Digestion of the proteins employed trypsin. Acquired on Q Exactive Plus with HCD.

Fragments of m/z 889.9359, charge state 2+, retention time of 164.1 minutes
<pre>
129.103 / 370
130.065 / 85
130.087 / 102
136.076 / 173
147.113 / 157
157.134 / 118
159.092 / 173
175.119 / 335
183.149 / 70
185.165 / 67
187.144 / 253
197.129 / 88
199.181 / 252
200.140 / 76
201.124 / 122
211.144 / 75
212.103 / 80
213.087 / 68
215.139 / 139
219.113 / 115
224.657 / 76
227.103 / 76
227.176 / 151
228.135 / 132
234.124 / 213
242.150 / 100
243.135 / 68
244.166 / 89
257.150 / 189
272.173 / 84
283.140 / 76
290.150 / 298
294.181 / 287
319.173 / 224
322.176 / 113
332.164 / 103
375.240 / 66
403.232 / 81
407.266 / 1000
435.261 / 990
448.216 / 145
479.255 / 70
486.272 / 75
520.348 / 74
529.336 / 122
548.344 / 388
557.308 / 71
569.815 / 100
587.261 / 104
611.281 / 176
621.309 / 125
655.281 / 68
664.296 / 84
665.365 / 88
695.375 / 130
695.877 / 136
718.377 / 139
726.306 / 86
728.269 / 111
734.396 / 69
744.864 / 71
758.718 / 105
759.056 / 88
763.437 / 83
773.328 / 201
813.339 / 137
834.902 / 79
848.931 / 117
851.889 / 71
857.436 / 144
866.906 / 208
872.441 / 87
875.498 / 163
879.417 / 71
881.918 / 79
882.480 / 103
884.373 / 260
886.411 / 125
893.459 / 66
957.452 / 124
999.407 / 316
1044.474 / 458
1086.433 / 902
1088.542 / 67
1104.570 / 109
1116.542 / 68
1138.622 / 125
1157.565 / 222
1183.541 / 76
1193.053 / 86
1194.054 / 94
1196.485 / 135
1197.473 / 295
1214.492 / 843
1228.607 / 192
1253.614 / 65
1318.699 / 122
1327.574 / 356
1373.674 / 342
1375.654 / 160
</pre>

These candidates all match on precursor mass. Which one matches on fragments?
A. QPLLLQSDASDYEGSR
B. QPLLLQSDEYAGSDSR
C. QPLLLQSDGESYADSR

Option A. Matched fragment ions of the b and y series: 12 for A, 7 for B and 9 for C.

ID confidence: 85%
Ion assignments:
  175.119 y1
  319.173 y3
  448.216 y4
  611.281 y5
  726.306 y6
  813.339 y7
  884.373 y8
  999.407 y9
  1086.433 y10
  1214.492 y11
  1327.574 y12
  664.296 y12²⁺
  1196.485 y11-H2O
  1197.473 y11-NH3
  655.281 y12-H2O²⁺
  322.176 b3-NH3
  435.261 b4-NH3
  548.344 b5-NH3
  763.437 b7-NH3
  136.076 Y immonium